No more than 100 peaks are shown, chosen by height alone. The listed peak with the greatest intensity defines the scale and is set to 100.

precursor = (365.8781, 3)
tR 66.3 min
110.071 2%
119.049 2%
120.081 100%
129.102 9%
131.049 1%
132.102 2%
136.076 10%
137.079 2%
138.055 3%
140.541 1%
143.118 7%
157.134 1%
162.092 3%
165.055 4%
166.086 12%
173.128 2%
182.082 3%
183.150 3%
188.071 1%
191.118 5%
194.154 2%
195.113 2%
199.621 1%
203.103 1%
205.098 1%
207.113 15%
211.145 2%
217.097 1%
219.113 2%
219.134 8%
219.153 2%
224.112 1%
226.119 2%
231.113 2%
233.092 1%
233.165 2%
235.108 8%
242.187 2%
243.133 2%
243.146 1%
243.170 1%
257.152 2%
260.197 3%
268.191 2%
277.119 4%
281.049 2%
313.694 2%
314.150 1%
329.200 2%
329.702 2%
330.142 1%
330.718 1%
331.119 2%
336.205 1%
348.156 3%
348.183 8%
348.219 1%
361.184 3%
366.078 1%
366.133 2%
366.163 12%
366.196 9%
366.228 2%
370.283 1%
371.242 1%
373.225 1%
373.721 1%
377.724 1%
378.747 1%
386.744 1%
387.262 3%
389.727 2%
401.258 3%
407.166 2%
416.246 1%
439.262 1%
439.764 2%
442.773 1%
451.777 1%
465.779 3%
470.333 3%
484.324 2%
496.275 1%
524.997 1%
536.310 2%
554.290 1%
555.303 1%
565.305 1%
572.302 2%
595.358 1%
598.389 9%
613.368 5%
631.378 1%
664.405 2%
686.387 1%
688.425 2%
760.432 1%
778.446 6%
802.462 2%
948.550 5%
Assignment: FAVNKKIEF
Chance of being right: 99%
PTMs: none; Chemical formula: C53H82N12O13; Bond coverage: 8 of 8; Source protein: Inositol monophosphatase 1 (IMPA1, P29218); Residues: 111-119; Taxon: Homo sapiens; Precursor neutral mass: 1094.612 Da
Peak labels: F immonium 120.081, y1+ 166.086, a2+ 191.118, b2+ 219.113, internal KI 242.187, internal IE 243.133, internal NK 243.146, y2-H2O+ 277.119, internal KKI 370.283, internal NKK 371.242, y6++ 389.727, b7++ 401.258, y7++ 439.262, b8++ 465.779, internal NKKI 484.324, y4+ 536.310, y5+ 664.405, b6+ 688.425, y6-H2O+ 760.432, y6+ 778.446, y8+ 948.550

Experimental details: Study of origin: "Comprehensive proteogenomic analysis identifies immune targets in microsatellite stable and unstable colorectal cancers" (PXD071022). Organism(s): Homo sapiens. Measurement was carried out with no protease digestion. For these measurements the instrument was Orbitrap Ascend.